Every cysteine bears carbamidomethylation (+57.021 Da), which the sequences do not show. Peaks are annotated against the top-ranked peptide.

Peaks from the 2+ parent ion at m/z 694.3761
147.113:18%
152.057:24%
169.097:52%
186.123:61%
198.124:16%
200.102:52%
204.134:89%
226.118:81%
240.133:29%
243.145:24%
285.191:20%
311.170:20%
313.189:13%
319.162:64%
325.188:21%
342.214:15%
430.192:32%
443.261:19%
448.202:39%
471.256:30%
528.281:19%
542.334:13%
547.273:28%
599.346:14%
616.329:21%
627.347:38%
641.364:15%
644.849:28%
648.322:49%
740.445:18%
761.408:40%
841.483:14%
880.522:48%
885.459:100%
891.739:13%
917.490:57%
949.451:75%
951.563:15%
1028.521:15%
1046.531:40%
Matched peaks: 648.32 y6+ | 761.41 y7+ | 627.35 b5+ | 547.27 y5+ | 528.28 b4+ | 147.11 y1+ | 841.48 b7+
Leading candidate: (+42.01)-QQKTVLTADDVK
Est. probability: 90%
Modifications: acetylation on the N-terminus
Matched intensity: 15%
Cleavages seen: 5 of 11
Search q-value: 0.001
Source protein: Heme-binding protein (Rmet_2281, Q1LL16)
Location: 2-13
Organism: Cupriavidus metallidurans
Precursor neutral mass: 1386.738 Da

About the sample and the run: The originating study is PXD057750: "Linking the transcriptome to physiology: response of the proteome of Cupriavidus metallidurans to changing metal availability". The sample was prepared from Cupriavidus metallidurans CH34. Conditions of this sample: medium: Tris-buffered mineral salt medium with sodium gluconate. Cleavage enzyme: trypsin. Acquisition: HCD on Orbitrap Exploris 480.